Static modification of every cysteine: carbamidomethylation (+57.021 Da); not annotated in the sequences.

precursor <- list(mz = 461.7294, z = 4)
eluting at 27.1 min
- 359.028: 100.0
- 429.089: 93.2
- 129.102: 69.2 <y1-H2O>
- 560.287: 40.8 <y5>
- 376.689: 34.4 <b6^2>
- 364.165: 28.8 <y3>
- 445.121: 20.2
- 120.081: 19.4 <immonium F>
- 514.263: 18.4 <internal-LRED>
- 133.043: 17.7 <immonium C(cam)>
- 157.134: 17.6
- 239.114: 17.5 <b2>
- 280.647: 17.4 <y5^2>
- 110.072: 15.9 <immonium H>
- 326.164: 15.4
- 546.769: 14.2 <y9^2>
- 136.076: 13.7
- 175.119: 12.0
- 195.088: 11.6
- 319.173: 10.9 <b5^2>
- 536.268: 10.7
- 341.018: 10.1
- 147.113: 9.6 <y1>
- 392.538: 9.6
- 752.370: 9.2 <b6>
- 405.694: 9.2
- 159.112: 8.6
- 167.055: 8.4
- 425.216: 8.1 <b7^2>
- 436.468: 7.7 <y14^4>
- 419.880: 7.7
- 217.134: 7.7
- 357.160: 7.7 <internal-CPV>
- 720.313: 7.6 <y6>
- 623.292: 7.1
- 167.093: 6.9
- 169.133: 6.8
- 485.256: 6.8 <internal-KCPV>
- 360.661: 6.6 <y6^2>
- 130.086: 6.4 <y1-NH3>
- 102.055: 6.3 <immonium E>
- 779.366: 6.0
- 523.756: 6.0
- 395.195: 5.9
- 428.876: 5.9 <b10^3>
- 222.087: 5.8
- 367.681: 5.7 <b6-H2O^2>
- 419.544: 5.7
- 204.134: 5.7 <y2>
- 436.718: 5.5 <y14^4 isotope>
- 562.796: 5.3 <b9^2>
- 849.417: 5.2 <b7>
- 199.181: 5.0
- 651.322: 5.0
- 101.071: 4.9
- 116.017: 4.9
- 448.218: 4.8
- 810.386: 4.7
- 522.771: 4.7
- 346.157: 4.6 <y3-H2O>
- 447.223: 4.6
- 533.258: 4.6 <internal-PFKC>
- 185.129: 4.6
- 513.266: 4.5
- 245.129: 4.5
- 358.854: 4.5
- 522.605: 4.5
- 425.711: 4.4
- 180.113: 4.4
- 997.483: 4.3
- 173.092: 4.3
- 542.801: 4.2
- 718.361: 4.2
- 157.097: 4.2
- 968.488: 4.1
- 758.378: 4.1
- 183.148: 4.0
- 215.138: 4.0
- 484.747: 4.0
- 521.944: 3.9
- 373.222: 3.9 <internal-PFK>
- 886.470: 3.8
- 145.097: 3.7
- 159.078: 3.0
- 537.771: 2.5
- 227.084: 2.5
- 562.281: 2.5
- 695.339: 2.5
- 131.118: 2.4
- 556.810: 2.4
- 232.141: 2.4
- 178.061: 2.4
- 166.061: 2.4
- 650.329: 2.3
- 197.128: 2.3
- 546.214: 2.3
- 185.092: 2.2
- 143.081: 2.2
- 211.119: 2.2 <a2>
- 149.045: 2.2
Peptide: THLREDPFKCPVCGK
Probability correct: 99%
Also possible: none in contention
Chemical formula: C79H126N24O23S2 | Calculated mass: 1842.8869 Da | Precursor mass error: +0.9 ppm | Cleavages seen: 10 of 14 | Source protein: Zinc finger protein 629 (ZNF629, Q9UEG4) | Species: Homo sapiens

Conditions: The specimen is from Homo sapiens. Recorded for this sample: strain: HEK293T; medium: DMEM with 10% fetal calf serum and 2 mM glutamine; method: Q Exactive, HCD, label-free. For digestion, trypsin was used. Method used for fragmentation: HCD.